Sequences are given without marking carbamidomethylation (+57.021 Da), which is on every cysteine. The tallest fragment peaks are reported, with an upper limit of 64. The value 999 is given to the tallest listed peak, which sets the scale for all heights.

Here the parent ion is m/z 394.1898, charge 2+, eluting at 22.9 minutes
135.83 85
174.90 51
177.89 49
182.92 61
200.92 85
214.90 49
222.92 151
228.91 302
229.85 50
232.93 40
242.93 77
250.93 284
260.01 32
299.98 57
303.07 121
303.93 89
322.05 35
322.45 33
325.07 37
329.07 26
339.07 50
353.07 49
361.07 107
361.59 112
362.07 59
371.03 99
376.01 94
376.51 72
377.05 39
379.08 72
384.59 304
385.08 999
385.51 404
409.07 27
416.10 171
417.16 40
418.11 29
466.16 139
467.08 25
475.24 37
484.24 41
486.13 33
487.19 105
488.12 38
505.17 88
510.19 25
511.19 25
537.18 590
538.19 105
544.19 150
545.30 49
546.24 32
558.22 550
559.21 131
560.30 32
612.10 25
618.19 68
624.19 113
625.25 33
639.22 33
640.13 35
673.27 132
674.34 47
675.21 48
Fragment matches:
* 222.92 = a2
* 232.93 = b2-H2O
* 250.93 = b2
* 361.07 = y3-H2O
* 379.08 = y3
* 385.08 = prec-H2O++
* 409.07 = b4
* 466.16 = y4 or b5
* 537.18 = y5
* 538.19 = y5 13C
* 624.19 = y6
* 625.25 = y6 13C
Candidate peptides:
- YSASGFR	good
Mods: none
Monoisotopic mass: 786.3661 Da
Explained intensity: 37%
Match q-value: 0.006

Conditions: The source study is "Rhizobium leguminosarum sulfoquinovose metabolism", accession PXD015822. In terms of species, the sample is from Rhizobium cf. leguminosarum. Recorded for this sample: material: whole cell lysate; treatment: sulfoquinovose. Peptides were produced with trypsin as the protease. Which instrument and fragmentation? LTQ Orbitrap Elite and CID. The fragment scans are low resolution (about ±0.5 m/z).